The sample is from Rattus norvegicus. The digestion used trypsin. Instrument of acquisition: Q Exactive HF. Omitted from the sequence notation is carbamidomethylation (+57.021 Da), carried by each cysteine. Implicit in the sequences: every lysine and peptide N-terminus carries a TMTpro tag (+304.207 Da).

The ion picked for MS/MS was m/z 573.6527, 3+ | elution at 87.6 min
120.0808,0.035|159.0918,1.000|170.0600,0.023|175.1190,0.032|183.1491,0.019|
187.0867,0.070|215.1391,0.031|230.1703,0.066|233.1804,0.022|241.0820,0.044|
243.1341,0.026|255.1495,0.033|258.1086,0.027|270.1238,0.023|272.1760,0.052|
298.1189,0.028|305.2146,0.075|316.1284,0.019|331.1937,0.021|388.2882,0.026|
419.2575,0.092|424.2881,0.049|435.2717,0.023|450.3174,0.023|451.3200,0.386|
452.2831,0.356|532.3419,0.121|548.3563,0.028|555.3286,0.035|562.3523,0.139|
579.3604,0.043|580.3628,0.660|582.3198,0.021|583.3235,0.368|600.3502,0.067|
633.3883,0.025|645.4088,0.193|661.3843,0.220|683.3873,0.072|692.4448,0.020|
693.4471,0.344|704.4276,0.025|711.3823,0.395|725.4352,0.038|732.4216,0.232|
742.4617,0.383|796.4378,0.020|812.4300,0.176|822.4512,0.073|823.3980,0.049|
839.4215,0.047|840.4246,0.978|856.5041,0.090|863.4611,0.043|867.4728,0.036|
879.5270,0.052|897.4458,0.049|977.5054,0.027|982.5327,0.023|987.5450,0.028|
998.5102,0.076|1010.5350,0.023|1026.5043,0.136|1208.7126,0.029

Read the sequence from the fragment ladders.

The neutral mass of the precursor (m/z 573.6527, 3+) is 1717.936 Da.

y series, read from the C-terminus, starting from water plus a proton (19.018):
y1 451.3200: +432.3022 = K(+304.21)
y2 580.3628: +129.0428 = E
y3 693.4471: +113.0843 = L/I
y4 879.5270: +186.0799 = W
From the final y ion to the full peptide (MH+): 839.42 = an unresolved gap

b ions, from the N-terminus, starting at a proton (1.007):
b1 452.2831: +451.2758 = F with the terminal +304.21
b2 583.3235: +131.0404 = M
b3 711.3823: +128.0588 = Q
b4 840.4246: +129.0423 = E
b5 1026.5043: +186.0797 = W
Delta (MH+ - H2O - last b): 674.43 = an unresolved gap

The spectrum matches FMQEWLEK, whose calculated mass is 1717.936 Da. Caveat: nothing in these steps tells L from I.

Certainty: 99%
Annotated peaks: y1 = 451.32, y2 = 580.36, y3 = 693.45, y4 = 879.53, b1 = 452.28, b2 = 583.32, b3 = 711.38, b4 = 840.42, b5 = 1026.50, y2-H2O = 562.35, b4-NH3 = 823.40, a1 = 424.29, a2 = 555.33, a3 = 683.39, a4 = 812.43, a5 = 998.51, LE-CO internal = 215.14, LE internal = 243.13, QE internal = 258.11, EW-H2O internal = 298.12, EW internal = 316.13, F immonium = 120.08, W immonium = 159.09, whole tag = 305.21